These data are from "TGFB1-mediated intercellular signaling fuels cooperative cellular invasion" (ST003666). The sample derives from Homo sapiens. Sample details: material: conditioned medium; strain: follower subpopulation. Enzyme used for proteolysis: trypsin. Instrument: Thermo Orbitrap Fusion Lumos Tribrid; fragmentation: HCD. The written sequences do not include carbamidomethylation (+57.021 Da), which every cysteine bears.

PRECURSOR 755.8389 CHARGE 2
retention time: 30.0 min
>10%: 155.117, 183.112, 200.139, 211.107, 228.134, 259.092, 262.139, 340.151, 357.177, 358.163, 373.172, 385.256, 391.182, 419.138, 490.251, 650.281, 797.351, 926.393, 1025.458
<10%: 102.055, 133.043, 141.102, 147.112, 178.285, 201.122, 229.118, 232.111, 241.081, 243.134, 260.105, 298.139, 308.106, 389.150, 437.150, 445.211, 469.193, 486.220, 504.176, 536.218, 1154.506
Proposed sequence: NLEEVEFCVEDK
Assignment confidence: 99%
Modified residues: only the fixed ones
Molecular formula: C64H99N15O25S
Calculated monoisotopic mass: 1509.6657 Da
Explained intensity: 86%
Bond coverage: 10 of 11
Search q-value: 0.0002
From protein: Agrin (AGRN, O00468)
Neutral mass: 1509.663 Da
Stretches of unproven order: N1-L2
Matched peaks: 102.055: immonium E; 133.043: immonium C(cam); 147.112: y1; 200.139: a2; 201.122: internal EV-CO; 211.107: b2-NH3; 228.134: b2; 229.118: internal EV; 232.111: internal CV-CO; 241.081: internal EE-H2O; 243.134: internal LE; 259.092: internal EE; 260.105: internal CV; 262.139: y2; 308.106: internal FC; 340.151: b3-NH3; 357.177: b3; 358.163: internal EEV; 373.172: y3-H2O; 389.150: internal CVE; 391.182: y3; 419.138: internal EFC-H2O; 437.150: internal EFC; 469.193: b4-NH3; 486.220: b4; 490.251: y4; 504.176: internal CVED; 536.218: internal VEFC; 650.281: y5; 797.351: y6; 926.393: y7; 1025.458: y8; 1154.506: y9